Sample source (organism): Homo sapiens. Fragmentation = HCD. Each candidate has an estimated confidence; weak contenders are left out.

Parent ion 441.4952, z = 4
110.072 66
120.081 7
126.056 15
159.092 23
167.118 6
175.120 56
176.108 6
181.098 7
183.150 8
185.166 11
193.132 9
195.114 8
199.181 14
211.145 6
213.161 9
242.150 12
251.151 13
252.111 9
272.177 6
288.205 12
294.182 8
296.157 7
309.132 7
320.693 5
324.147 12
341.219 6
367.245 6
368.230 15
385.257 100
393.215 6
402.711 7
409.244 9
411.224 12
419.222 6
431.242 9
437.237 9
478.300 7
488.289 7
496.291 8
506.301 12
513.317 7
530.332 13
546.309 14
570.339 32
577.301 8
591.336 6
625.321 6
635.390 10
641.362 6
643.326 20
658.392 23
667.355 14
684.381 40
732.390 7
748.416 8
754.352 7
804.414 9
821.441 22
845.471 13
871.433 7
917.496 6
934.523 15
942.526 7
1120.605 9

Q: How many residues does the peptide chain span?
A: A total of 15 residues.

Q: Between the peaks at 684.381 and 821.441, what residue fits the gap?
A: The match is histidine (H): gap 137.060, residue mass 137.059.

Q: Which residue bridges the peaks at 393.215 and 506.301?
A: The residue matching the gap of 113.086 is leucine or isoleucine (L/I), residue mass 113.084.

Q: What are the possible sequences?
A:
- PPPTLHWLHNGQPLR: 0.99

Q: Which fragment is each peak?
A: 385.257: y3, 110.072: imm(H), 175.120: y1, 684.381: y6, 570.339: y5, 159.092: imm(W), 821.441: y7, 368.230: y3-NH3, 934.523: y8, 546.309: int. PPTLH, 667.355: y6-NH3, 251.151: int. LH, 506.301: b5, 324.147: int. HW, 288.205: y2, 411.224: y7++, 252.111: int. HN, 804.414: y7-NH3, 1120.605: y9, 409.244: int. PPTL, 437.237: parent-NH3++++, 193.132: y3++, 748.416: int. PTLHWL, 496.291: y4-NH3, 183.150: int. PL-CO, 195.114: b2, 732.390: int. PPTLHW, 488.289: b5-H2O, 942.526: b8, 309.132: int. HNG, 513.317: y4, 402.711: y7-NH3++, 917.496: y8-NH3, 367.245: y3-H2O, 393.215: b4, 211.145: int. PL, 167.118: a2

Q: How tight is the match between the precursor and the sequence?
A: The expected m/z is 441.4930, making the error +5.1 ppm.

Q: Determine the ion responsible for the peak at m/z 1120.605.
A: At m/z 1120.605: y9, corresponding to the last 9 residues (WLHNGQPLR), charge 1+.

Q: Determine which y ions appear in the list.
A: y1, y2, y3, y4, y5, y6, y7, y8 and y9.